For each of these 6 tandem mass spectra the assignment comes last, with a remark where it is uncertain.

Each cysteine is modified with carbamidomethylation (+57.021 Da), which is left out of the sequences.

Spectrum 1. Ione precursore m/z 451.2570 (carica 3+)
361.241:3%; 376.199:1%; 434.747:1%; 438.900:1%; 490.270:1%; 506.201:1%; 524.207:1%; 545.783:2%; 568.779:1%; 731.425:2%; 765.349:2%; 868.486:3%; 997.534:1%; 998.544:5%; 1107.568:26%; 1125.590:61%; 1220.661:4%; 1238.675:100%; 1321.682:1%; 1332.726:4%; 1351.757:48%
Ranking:
#1 ILQEHEQIK[hydroxyisobutyryl]K (strong, 90%)
Labelled peaks:
361.241:3% (y2); 376.199:1% (n/a); 434.747:1% (y6(2+)); 438.900:1% (n/a); 490.270:1% (y7-H2O(2+)); 506.201:1% (n/a); 524.207:1% (int QEHE); 545.783:2% (n/a); 568.779:1% (n/a); 731.425:2% (y5); 765.349:2% (n/a); 868.486:3% (y6); 997.534:1% (y7); 998.544:5% (n/a); 1107.568:26% (y8-H2O); 1125.590:61% (y8); 1220.661:4% (y9-H2O); 1238.675:100% (y9); 1321.682:1% (n/a); 1332.726:4% (n/a); 1351.757:48% (prec)

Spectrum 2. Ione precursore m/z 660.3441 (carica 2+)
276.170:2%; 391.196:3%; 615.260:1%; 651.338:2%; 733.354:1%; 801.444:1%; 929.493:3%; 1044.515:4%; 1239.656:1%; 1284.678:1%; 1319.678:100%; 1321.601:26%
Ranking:
#1 FKDPVK[hydroxyisobutyryl]DGEAK (weak, 40%)
Labelled peaks:
276.170:2% (b2); 391.196:3% (b3); 615.260:1% (n/a); 651.338:2% (prec-H2O(2+)); 733.354:1% (n/a); 801.444:1% (b6); 929.493:3% (y8); 1044.515:4% (y9); 1239.656:1% (n/a); 1284.678:1% (n/a); 1319.678:100% (prec); 1321.601:26% (n/a)

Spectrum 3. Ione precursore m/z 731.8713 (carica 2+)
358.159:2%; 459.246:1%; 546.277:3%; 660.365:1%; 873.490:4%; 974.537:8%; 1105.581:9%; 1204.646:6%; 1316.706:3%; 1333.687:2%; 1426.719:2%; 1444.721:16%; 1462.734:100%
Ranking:
#1 EEVMTK[hydroxyisobutyryl]LSHFR (strong, 85%)
Labelled peaks:
358.159:2% (b3); 459.246:1% (y3); 546.277:3% (y4); 660.365:1% (n/a); 873.490:4% (y6); 974.537:8% (y7); 1105.581:9% (y8); 1204.646:6% (y9); 1316.706:3% (n/a); 1333.687:2% (y10); 1426.719:2% (n/a); 1444.721:16% (n/a); 1462.734:100% (prec)

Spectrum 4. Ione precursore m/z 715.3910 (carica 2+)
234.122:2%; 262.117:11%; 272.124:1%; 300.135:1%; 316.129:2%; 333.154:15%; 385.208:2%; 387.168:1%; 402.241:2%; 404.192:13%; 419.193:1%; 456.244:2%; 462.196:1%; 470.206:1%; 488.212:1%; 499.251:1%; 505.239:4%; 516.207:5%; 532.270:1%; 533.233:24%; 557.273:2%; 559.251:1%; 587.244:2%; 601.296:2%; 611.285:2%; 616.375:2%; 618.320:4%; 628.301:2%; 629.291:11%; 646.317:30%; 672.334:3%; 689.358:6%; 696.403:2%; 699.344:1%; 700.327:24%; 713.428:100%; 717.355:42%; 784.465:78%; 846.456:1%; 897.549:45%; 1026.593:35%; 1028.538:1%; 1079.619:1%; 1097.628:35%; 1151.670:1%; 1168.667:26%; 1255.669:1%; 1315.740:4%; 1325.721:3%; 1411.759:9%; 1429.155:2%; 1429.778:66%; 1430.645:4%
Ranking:
#1 NFAAELAPK[hydroxyisobutyryl]NIR (strong, 90%)
Labelled peaks:
234.122:2% (a2); 262.117:11% (b2); 272.124:1% (int AAE); 300.135:1% (n/a); 316.129:2% (b3-NH3); 333.154:15% (b3); 385.208:2% (int AAEL); 387.168:1% (b4-NH3); 402.241:2% (y3); 404.192:13% (b4); 419.193:1% (int FAAE); 456.244:2% (n/a); 462.196:1% (n/a); 470.206:1% (n/a); 488.212:1% (n/a); 499.251:1% (n/a); 505.239:4% (a5); 516.207:5% (b5-NH3); 532.270:1% (n/a); 533.233:24% (b5); 557.273:2% (n/a); 559.251:1% (n/a); 587.244:2% (n/a); 601.296:2% (n/a); 611.285:2% (n/a); 616.375:2% (y4); 618.320:4% (a6); 628.301:2% (b6-H2O); 629.291:11% (b6-NH3); 646.317:30% (b6); 672.334:3% (n/a); 689.358:6% (a7); 696.403:2% (y5-NH3); 699.344:1% (b7-H2O); 700.327:24% (b7-NH3); 713.428:100% (y5); 717.355:42% (b7); 784.465:78% (y6); 846.456:1% (n/a); 897.549:45% (y7); 1026.593:35% (y8); 1028.538:1% (b9); 1079.619:1% (y9-H2O); 1097.628:35% (y9); 1151.670:1% (n/a); 1168.667:26% (y10); 1255.669:1% (b11); 1315.740:4% (y11); 1325.721:3% (n/a); 1411.759:9% (n/a); 1429.155:2% (n/a); 1429.778:66% (prec); 1430.645:4% (n/a)

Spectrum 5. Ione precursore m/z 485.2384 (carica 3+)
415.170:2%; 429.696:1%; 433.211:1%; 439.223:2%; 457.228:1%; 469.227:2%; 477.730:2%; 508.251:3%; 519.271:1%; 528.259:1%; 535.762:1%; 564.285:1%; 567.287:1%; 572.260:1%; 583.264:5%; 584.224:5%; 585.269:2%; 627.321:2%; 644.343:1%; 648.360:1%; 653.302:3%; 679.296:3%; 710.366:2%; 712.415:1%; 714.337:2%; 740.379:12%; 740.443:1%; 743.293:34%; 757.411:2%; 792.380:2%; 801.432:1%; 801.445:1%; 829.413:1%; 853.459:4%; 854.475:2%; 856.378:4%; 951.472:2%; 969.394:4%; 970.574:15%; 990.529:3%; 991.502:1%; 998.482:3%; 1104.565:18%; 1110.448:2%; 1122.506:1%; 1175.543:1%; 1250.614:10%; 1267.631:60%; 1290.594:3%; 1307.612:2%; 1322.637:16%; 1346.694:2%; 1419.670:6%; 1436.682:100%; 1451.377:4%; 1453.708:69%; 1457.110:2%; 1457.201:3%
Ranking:
#1 WYNHIK[hydroxyisobutyryl]SYEK (strong, 85%)
Labelled peaks:
415.170:2% (int YNH); 429.696:1% (n/a); 433.211:1% (n/a); 439.223:2% (y3); 457.228:1% (n/a); 469.227:2% (n/a); 477.730:2% (n/a); 508.251:3% (b7(2+)); 519.271:1% (n/a); 528.259:1% (int YNHI); 535.762:1% (n/a); 564.285:1% (n/a); 567.287:1% (n/a); 572.260:1% (n/a); 583.264:5% (n/a); 584.224:5% (b4-NH3); 585.269:2% (n/a); 627.321:2% (n/a); 644.343:1% (n/a); 648.360:1% (n/a); 653.302:3% (n/a); 679.296:3% (n/a); 710.366:2% (n/a); 712.415:1% (n/a); 714.337:2% (b5); 740.379:12% (y5); 740.443:1% (n/a); 743.293:34% (n/a); 757.411:2% (n/a); 792.380:2% (n/a); 801.432:1% (n/a); 801.445:1% (n/a); 829.413:1% (n/a); 853.459:4% (y6); 854.475:2% (n/a); 856.378:4% (n/a); 951.472:2% (n/a); 969.394:4% (n/a); 970.574:15% (n/a); 990.529:3% (y7); 991.502:1% (n/a); 998.482:3% (b7-NH3); 1104.565:18% (y8); 1110.448:2% (n/a); 1122.506:1% (n/a); 1175.543:1% (n/a); 1250.614:10% (y9-NH3); 1267.631:60% (y9); 1290.594:3% (b9-NH3); 1307.612:2% (b9); 1322.637:16% (n/a); 1346.694:2% (n/a); 1419.670:6% (n/a); 1436.682:100% (n/a); 1451.377:4% (n/a); 1453.708:69% (prec); 1457.110:2% (n/a); 1457.201:3% (n/a)

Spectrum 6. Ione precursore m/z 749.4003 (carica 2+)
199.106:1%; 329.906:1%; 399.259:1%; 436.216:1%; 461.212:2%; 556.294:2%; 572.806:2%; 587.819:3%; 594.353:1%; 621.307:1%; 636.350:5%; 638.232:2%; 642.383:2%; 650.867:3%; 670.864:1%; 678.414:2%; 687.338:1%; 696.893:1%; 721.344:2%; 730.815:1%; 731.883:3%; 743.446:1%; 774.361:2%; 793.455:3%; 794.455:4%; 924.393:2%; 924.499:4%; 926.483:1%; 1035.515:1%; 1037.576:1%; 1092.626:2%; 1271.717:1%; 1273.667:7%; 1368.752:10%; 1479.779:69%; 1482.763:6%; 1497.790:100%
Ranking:
#1 EPPHLMSIFK[hydroxyisobutyryl]GR (very weak, 35%)
Labelled peaks:
199.106:1% (a2); 329.906:1% (n/a); 399.259:1% (n/a); 436.216:1% (n/a); 461.212:2% (b4); 556.294:2% (b5-H2O); 572.806:2% (n/a); 587.819:3% (y9(2+)); 594.353:1% (n/a); 621.307:1% (n/a); 636.350:5% (y10(2+)); 638.232:2% (n/a); 642.383:2% (n/a); 650.867:3% (n/a); 670.864:1% (n/a); 678.414:2% (n/a); 687.338:1% (b6-H2O); 696.893:1% (n/a); 721.344:2% (n/a); 730.815:1% (n/a); 731.883:3% (n/a); 743.446:1% (n/a); 774.361:2% (b7-H2O); 793.455:3% (y6); 794.455:4% (n/a); 924.393:2% (n/a); 924.499:4% (y7); 926.483:1% (n/a); 1035.515:1% (n/a); 1037.576:1% (y8); 1092.626:2% (n/a); 1271.717:1% (y10); 1273.667:7% (n/a); 1368.752:10% (y11); 1479.779:69% (n/a); 1482.763:6% (n/a); 1497.790:100% (prec)

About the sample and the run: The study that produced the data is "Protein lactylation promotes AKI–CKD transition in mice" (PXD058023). The sample comes from Mus musculus. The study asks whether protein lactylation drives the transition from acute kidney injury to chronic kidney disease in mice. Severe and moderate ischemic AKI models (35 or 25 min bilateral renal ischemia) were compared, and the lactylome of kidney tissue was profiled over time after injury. The peptides result from digestion with trypsin. What were the spectra measured on? timsTOF Pro. Fragment m/z values are singly charged equivalents where a charge could be assigned, and as recorded otherwise.